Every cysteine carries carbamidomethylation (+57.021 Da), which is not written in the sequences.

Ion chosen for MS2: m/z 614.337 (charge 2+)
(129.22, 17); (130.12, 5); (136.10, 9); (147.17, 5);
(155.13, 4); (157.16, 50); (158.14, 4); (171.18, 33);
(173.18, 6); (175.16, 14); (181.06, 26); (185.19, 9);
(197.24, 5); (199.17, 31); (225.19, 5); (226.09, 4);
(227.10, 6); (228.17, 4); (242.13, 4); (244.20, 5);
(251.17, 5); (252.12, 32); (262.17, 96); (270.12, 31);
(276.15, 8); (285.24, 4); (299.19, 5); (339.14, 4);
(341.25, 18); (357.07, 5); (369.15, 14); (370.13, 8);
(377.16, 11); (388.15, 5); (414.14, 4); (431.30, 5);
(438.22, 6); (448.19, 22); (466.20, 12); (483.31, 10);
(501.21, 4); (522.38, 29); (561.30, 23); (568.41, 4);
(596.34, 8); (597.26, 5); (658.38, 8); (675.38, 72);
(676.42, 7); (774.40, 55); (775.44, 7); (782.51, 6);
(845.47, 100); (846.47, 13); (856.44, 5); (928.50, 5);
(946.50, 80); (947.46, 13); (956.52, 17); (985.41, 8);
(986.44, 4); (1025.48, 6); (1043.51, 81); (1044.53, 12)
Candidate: AIPTAVNLADSR
Confidence: confident
Molecular formula: C52H90N16O18
Monoisotopic mass: 1226.6619 Da
Share of listed intensity explained: 63%
Backbone bonds with an ion: 10 of 11
Organism: Homo sapiens
Neutral mass: 1226.659 Da
Specificity: one end was not made by the enzyme
Fragment matches:
845.47  y8
262.17  y2
1043.51  y10
946.50  y9
675.38  y6
774.40  y7
157.16  a2
522.38  y10 2+
561.30  y5
448.19  y4
175.16  y1
846.47  y8 isotope
947.46  y9 isotope
1044.53  y10 isotope
377.16  y3
185.19  b2
658.38  y6-NH3
676.42  y6 isotope
775.44  y7 isotope
928.50  y9-H2O
244.20  y2-H2O

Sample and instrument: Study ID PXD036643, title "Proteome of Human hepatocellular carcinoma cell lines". The sample material stems from Homo sapiens. Experimental condition: run type: fraction series; strain: HCCLM3; material: cultured cells; health: hepatocellular carcinoma; medium: DMEM with 10% fetal bovine serum; extract: whole-cell lysate tryptic peptides, high-pH reversed-phase fractionated; fraction: 4. Protein digestion was performed with trypsin. Acquisition details: instrument Q Exactive HF, fragmentation HCD. Low-resolution MS/MS; allow 0.5 m/z on fragment masses.